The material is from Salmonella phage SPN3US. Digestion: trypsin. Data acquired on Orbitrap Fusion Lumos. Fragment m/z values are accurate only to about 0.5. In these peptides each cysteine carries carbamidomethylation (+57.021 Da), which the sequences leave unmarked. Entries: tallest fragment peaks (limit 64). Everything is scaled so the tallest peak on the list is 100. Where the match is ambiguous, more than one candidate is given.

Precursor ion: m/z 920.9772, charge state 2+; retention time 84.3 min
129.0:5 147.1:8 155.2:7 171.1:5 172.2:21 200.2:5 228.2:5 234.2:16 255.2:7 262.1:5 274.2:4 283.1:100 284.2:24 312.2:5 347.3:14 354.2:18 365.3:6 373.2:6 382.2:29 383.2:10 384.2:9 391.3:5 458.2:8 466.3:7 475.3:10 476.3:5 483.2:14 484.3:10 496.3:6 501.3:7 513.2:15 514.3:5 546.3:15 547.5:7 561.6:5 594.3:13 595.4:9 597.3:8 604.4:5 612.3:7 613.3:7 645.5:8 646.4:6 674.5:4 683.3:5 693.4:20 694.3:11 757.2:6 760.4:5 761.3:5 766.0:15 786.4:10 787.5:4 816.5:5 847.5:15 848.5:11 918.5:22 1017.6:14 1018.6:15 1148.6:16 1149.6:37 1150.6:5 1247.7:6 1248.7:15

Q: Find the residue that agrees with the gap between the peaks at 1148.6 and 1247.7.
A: The difference is 99.1, which corresponds to valine (V), residue mass 99.1.

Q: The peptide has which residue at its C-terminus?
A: K (lysine).

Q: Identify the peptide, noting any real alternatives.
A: (pyro)-QVTPGQVMVASDVAQLSK
Estimated confidence: confident

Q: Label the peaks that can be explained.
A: 147.1 [y1], 234.2 [y2], 347.3 [y3], 475.3 [y4], 546.3 [y5], 645.5 [y6], 760.4 [y7], 847.5 [y8], 918.5 [y9], 1017.6 [y10], 1148.6 [y11], 1247.7 [y12], 312.2 [b3], 466.3 [b5], 594.3 [b6], 693.4 [b7], 458.2 [y4-NH3], 391.3 [b4-H2O], 547.5 [y5 13C], 694.3 [b7 13C]